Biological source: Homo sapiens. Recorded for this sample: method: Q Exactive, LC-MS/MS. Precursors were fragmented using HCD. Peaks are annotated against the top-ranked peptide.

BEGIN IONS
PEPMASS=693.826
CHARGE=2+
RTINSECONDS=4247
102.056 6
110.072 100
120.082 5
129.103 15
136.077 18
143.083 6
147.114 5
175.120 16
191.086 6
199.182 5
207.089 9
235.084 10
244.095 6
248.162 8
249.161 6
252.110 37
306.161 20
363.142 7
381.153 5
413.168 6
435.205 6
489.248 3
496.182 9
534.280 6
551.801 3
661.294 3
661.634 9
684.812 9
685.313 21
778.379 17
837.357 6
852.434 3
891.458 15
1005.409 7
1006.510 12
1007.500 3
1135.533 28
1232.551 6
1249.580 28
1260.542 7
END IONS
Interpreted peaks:
| m/z | ion |
|---|---|
| 102.056 | immonium E |
| 110.072 | immonium H |
| 175.120 | y1 |
| 235.084 | b2-NH3 |
| 244.095 | NE internal |
| 252.110 | b2 |
| 306.161 | y2 |
| 363.142 | b3-H2O |
| 381.153 | b3 |
| 435.205 | y3 |
| 496.182 | b4 |
| 684.812 | p-H2O²⁺ |
| 685.313 | p-NH3²⁺ |
| 778.379 | y6 |
| 891.458 | y7 |
| 1135.533 | y9 |
| 1232.551 | y10-NH3 |
| 1249.580 | y10 |
Ranking: {"HNEDITLEEMR": "99%"}
Bond coverage: 8 of 10
From protein: S-adenosylmethionine synthase isoform type-1 (MAT1A, Q00266)
Residues the ladder does not order: T6-E8